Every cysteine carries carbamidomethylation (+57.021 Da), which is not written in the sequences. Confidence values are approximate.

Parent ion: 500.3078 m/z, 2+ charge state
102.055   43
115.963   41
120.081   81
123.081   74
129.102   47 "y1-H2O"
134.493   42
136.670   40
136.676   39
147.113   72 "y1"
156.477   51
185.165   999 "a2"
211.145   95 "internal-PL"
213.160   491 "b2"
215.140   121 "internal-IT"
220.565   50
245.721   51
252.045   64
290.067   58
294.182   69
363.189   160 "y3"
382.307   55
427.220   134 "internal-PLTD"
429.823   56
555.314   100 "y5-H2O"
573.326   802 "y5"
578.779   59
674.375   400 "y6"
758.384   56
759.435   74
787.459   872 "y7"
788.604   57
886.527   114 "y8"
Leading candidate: LVITPLTDK
Confidence in the match: 99%
Modifications: none; Elemental formula: C46H82N10O14; Monoisotopic mass: 998.6012 Da; Share of listed intensity explained: 81%; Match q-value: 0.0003; Neutral mass: 998.601 Da; Order not shown by the fragments: P5-L6, T7-D8

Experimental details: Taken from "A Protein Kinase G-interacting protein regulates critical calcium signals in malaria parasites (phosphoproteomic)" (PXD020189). Species of origin: Plasmodium berghei ANKA. Sample conditions: strain: ANKA. The proteins had been digested by trypsin. Instrument: Orbitrap Fusion Lumos.